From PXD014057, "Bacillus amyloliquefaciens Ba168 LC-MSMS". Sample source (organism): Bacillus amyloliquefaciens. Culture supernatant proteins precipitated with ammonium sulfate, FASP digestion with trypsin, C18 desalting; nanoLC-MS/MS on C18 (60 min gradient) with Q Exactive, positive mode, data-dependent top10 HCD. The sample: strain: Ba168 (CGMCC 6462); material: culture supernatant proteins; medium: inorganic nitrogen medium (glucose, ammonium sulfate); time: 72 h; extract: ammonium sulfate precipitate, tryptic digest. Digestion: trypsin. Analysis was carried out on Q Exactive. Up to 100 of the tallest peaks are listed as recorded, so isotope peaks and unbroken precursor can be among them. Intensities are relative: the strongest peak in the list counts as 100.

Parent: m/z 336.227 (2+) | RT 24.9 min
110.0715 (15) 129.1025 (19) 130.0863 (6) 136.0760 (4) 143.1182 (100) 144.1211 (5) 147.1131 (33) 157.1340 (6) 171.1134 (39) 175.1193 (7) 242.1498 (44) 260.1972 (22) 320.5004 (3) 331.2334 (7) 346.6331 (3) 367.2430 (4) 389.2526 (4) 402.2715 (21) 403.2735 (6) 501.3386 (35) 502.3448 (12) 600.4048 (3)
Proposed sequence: AVVAALK
Certainty: 99%
Modifications: none; Chemical formula: C31H58N8O8; Theoretical neutral mass: 670.4378 Da; Bond coverage: 6 of 6; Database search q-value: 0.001; Neutral mass: 670.439 Da; Residues the ladder does not order: none
Labelled peaks: y1-H2O = 129.10, y1-NH3 = 130.09, a2 = 143.12, a2 13C = 144.12, y1 = 147.11, b2 = 171.11, internal VAA = 242.15, y2 = 260.20, y3 = 331.23, y4 = 402.27, y4 13C = 403.27, y5 = 501.34, y5 13C = 502.34, y6 = 600.40